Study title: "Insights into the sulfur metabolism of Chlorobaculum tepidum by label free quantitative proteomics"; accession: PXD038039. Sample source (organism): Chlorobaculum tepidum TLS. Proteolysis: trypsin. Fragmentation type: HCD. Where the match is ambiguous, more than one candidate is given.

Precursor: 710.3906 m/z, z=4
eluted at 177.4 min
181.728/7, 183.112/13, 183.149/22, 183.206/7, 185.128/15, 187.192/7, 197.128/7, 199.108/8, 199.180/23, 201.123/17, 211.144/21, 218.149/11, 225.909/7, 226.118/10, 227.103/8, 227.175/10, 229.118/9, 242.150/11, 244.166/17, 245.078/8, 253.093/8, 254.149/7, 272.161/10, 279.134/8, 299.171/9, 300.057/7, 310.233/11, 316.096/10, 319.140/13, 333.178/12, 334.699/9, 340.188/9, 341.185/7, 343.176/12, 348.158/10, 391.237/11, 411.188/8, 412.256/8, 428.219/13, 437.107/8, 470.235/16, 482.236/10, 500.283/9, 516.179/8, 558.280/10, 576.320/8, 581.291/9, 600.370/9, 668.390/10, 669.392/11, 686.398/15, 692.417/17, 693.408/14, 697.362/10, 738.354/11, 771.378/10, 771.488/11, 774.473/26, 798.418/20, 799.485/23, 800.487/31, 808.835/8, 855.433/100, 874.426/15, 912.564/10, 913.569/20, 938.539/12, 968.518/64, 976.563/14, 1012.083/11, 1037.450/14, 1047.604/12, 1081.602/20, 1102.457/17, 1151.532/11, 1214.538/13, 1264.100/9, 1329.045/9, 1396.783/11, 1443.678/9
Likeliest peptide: LGLQEGM[+15.9949]AASAIIKASTVILGTNLHDAK - 90%
Explained intensity: 33%
Protein: Molybdenum-pterin-binding protein (CT1765, Q8KBM1)
Protein's organism: Chlorobaculum tepidum
Observed mass: 2837.533 Da
Order not fixed by the main ion series: L1-Q4, E5-M7, S10-V18, N23-L24, A27-K28
Fragment ions:
218.149: y2
333.178: y3
470.235: y4
697.362: y6
798.418: y7
855.433: y8
428.219: y8^2+
968.518: y9
1081.602: y10
976.563: y19^2+
1012.083: y20^2+
1047.604: y21^2+
412.256: b4
201.123: y2-17
581.291: b6-17
254.149: internal SAI-18
272.161: internal SAI
299.171: internal GLQ